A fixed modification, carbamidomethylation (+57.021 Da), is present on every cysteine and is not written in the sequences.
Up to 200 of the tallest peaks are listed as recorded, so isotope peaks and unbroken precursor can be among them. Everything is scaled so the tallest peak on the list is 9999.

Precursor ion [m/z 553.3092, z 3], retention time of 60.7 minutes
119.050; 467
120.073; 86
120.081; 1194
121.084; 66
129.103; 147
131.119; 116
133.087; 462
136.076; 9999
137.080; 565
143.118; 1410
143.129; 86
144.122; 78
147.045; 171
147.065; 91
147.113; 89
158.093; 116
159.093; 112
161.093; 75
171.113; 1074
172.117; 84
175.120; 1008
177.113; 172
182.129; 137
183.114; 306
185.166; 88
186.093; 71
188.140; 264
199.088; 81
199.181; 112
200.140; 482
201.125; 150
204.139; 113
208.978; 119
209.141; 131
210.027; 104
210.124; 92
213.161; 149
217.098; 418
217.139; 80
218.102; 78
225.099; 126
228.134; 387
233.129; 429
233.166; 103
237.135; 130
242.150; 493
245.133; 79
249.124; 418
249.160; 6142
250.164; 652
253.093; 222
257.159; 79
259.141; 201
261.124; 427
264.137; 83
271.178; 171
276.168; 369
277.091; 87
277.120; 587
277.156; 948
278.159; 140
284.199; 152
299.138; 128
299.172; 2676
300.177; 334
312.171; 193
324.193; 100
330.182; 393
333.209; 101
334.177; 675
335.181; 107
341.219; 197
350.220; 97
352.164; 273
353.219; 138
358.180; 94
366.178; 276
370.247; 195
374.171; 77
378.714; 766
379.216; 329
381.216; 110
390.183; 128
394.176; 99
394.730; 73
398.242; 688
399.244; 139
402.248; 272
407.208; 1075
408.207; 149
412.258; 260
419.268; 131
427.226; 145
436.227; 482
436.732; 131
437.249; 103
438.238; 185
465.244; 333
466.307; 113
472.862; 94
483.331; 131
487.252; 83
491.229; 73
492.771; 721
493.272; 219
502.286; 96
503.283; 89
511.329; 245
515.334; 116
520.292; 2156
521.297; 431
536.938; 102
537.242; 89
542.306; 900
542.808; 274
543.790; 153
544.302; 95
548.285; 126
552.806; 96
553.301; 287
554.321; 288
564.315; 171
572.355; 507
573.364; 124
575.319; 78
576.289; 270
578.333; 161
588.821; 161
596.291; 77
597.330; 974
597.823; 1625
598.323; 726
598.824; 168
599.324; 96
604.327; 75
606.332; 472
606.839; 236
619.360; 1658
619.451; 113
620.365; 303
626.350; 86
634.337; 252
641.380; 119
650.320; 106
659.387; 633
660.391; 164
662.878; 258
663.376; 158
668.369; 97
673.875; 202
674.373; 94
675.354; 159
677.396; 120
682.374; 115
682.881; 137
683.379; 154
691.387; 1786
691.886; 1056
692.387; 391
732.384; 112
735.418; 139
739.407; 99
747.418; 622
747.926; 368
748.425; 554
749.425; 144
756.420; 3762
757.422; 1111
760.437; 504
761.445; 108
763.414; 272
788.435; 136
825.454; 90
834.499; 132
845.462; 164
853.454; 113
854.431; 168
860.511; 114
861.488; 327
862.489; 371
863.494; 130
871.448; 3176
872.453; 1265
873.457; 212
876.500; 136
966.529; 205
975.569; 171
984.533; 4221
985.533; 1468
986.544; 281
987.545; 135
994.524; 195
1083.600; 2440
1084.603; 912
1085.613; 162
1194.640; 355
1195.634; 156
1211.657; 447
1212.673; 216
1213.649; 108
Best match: YLGLQVLDHVIMTR, 0.99
Modified residues: none; Calculated mass: 1656.9021 Da; Precursor error: +2.2 ppm; Intensity explained: 76%; Backbone bonds with an ion: 12 of 13; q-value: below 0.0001; Organism: Gibberella zeae; Observed mass: 1656.906 Da; Stretches of unproven order: Y1-L2
Peaks accounted for:
136.076,immonium Y
249.160,a2+
984.533,y8+
756.420,y6+
871.448,y7+
299.172,GLQ internal
1083.600,y9+
520.292,y4+
691.387,y12++
619.360,y5+
597.823,y10-NH3++
985.533,y8+ isotope
143.118,LG-CO internal
872.453,y7+ isotope
757.422,y6+ isotope
407.208,y3+
171.113,LG internal
691.886,y12++ isotope
175.120,y1+
597.330,y10-H2O++
277.156,b2+
1084.603,y9+ isotope
542.306,y9++
378.714,y6++
598.323,y10-NH3++ isotope
492.771,y8++
398.242,GLQV internal
334.177,b3+
250.164,a2+ isotope
137.080,immonium Y isotope
242.150,LQ internal
436.227,y7++
200.140,QV-CO internal
606.332,y10++
1211.657,y10+
521.297,y4+ isotope
692.387,y12++ 2nd isotope
228.134,QV internal
276.168,y2+
1194.640,y10-NH3+
300.177,GLQ internal isotope
465.244,VLDH internal
379.216,y6++ isotope
620.365,y5+ isotope
986.544,y8+ 2nd isotope
366.178,LDH internal
542.808,y9++ isotope
352.164,DHV internal
412.258,LGLQ internal
662.878,y11++
606.839,y10++ isotope
253.093,DH internal
493.272,y8++ isotope
873.457,y7+ 2nd isotope
966.529,y8-H2O+
341.219,LQV internal
598.824,y10-NH3++ 2nd isotope
1085.613,y9+ 2nd isotope
663.376,y11++ isotope
1195.634,y10-NH3+ isotope
683.379,b12-H2O++ isotope
284.199,LGL internal
213.161,VL internal
408.207,y3+ isotope
427.226,y7-H2O++
278.159,b2+ isotope
399.244,GLQV internal isotope
682.881,b12-H2O++
987.545,y8+ 3rd isotope
209.141,HV-CO internal
436.732,y7++ isotope
237.135,HV internal
390.183,y3-NH3+
225.099,DH-CO internal
158.093,y1-NH3+
335.181,b3+ isotope
350.220,HVI internal
502.286,y4-H2O+
599.324,y10-NH3++ 3rd isotope
185.166,VL-CO internal
172.117,LG internal isotope
217.139,IM-CO internal
245.133,IM internal
575.319,b5+
144.122,LG-CO internal isotope

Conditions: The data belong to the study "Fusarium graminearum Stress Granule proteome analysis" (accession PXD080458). The sample was obtained from Fusarium graminearum. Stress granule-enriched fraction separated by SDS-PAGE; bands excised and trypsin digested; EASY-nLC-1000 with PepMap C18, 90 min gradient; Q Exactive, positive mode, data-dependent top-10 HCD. The sample: extract: stress granule-enriched fraction. Cleaved with trypsin. Recorded on Q Exactive.